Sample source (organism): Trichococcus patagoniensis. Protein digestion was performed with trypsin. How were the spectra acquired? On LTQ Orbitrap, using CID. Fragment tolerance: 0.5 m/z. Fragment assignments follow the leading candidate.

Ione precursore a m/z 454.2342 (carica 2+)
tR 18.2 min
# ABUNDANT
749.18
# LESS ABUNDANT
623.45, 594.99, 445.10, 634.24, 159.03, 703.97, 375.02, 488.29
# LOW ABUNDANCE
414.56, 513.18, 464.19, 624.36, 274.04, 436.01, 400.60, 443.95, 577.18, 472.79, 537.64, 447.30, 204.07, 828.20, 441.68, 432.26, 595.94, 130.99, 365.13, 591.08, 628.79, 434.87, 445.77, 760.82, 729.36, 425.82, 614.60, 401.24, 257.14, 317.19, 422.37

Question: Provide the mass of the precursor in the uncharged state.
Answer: M = (m/z − 1.00728) × 2 = 906.454 Da.

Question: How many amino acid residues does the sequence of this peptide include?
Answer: The peptide is 9 residues long.

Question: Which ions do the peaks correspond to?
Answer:
- 204.07: y2 +GK
- 317.19: y3 +I
- 464.19: y4 +M(ox)
- 577.18: y5 +L
- 634.24: y6 +G
- 749.18: y7 +D
- 375.02: y7++
- 159.03: b2 +SA
- 274.04: b3 +D
- 443.95: b5 +GL
- 591.08: b6 +M(ox)
- 703.97: b7 +I
- 130.99: a2
- 445.10: precursor-H2O++

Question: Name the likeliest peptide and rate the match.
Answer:
  SADGLM(ox)IGK - high

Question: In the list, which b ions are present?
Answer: b2, b3, b5, b6 and b7.

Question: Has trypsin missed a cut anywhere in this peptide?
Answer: None.